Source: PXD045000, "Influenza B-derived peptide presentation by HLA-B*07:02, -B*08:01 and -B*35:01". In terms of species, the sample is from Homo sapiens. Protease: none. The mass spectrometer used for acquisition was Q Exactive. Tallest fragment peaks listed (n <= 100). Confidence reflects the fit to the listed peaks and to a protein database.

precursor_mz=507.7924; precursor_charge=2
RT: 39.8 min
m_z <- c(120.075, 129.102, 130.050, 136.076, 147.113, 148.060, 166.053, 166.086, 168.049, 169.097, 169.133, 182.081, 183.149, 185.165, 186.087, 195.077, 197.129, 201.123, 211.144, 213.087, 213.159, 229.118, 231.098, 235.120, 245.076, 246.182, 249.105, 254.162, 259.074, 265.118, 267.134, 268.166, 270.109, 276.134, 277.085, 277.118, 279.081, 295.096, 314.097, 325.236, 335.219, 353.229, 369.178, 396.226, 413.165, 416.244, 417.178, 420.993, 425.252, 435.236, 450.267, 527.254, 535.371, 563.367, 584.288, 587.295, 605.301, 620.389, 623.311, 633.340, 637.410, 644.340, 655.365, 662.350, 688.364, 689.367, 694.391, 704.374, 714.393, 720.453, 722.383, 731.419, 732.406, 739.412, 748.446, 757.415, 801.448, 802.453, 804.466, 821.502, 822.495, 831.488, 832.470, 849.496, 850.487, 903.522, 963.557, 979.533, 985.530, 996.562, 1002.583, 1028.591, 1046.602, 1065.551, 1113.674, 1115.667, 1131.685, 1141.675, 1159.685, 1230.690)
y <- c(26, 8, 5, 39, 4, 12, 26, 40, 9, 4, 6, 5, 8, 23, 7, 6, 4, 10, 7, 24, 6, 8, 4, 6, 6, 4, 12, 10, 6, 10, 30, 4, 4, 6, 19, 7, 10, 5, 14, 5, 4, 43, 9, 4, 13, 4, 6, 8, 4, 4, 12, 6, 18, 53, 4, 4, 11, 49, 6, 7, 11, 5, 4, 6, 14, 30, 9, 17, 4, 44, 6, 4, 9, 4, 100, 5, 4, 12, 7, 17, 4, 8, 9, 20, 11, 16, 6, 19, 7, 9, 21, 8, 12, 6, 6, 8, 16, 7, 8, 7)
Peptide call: RPVPLGQTF
Estimated probability: 99%
Modifications: none; Molecular formula: C47H75N13O12; Share of listed intensity explained: 39%; Cleavages seen: 6 of 8; Protein: Activating signal cointegrator 1 complex subunit 3 (ASCC3, Q8N3C0); Protein's organism: Homo sapiens; Neutral mass: 1013.570 Da; Residues the ladder does not order: R1-P2, P4-L5
Ion assignments: 166.086 y1; 254.162 b2; 267.134 y2; 268.166 int PLG; 325.236 a3; 335.219 b3-H2O; 353.229 b3; 396.226 int PLGQ; 416.244 b8-H2O^2; 425.252 b8^2; 535.371 a5; 563.367 b5; 620.389 b6; 644.340 y6-H2O; 662.350 y6; 720.453 a7; 731.419 b7-NH3; 748.446 b7; 821.502 a8; 831.488 b8-H2O; 832.470 b8-NH3; 849.496 b8